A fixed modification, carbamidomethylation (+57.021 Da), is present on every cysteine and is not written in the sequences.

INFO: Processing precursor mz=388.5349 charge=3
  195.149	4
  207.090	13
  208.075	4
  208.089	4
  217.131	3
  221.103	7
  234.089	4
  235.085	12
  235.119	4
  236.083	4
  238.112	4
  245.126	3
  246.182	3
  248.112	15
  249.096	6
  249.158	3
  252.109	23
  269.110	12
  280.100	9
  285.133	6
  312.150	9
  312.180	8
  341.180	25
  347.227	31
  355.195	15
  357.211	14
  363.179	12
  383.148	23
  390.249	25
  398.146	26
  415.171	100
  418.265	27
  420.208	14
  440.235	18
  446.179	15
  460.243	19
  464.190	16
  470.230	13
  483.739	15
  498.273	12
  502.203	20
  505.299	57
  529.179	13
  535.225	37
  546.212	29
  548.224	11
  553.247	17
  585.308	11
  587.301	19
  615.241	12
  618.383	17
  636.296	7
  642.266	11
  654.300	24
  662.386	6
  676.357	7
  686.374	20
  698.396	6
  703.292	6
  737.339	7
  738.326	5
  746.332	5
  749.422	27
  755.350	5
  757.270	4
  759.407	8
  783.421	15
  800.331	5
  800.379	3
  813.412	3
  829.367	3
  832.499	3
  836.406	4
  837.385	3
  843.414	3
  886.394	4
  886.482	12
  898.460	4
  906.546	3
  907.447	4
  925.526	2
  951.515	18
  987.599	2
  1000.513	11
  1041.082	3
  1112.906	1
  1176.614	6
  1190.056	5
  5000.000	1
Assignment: YNHMLSATVK
Probability correct: 0.99
Other candidates: nothing close
Mods: none; Formula: C51H82N14O15S; Precursor mass error: +2.1 ppm; Bond coverage: 8 of 9; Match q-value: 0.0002; Protein: Condensin complex subunit 1 (Ncapd2, Q8K2Z4); Stretches of unproven order: V9-K10
Identified fragments:
246.18,y2
347.23,y3
418.27,y4
505.30,y5
618.38,y6
749.42,y7
886.48,y8
1000.51,y9
415.17,b3
208.09,b3++
546.21,b4
746.33,b6
398.15,b3-NH3
529.18,b4-NH3
642.27,b5-NH3
800.33,b7-NH3
383.15,internal-NHM

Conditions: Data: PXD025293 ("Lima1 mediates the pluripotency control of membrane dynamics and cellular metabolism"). The sample material stems from Mus musculus. Recorded for this sample: treatment: proximity-dependent biotinylation of Lima1 interactors; extract: anti-biotin antibody enrichment of biotinylated peptides. The digestion used trypsin. MS instrument: timsTOF Pro. Processing: isotope clusters collapsed and converted to charge 1; other peaks left as measured.